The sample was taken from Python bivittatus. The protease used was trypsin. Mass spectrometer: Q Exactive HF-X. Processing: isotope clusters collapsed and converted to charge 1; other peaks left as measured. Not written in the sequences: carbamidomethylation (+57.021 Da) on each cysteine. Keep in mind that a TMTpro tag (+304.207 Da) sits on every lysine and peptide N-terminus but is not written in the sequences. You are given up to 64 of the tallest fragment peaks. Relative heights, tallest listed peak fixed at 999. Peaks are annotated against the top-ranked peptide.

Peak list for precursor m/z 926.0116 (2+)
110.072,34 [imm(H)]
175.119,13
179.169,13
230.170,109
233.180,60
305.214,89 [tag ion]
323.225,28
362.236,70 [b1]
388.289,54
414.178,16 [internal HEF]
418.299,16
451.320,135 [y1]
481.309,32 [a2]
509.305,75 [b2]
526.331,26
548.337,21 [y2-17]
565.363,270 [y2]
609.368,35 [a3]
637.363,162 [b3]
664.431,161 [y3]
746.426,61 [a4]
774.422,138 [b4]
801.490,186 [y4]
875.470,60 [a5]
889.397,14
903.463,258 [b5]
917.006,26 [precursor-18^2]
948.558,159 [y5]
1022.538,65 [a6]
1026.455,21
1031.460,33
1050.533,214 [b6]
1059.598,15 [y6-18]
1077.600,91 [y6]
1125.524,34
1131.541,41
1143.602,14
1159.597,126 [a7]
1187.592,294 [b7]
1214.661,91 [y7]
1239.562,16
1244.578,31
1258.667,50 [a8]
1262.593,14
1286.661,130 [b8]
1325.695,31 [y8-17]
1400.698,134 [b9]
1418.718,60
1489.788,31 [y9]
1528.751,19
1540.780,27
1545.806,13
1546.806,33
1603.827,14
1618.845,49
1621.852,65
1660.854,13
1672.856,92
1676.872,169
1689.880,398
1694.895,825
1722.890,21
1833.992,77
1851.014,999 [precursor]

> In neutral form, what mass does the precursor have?
The calculation (m/z − 1.00728) × 2 returns 1850.009 Da.

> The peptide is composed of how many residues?
A total of 10 residues.

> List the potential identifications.
GFQHEFHVNK (confidence 99%)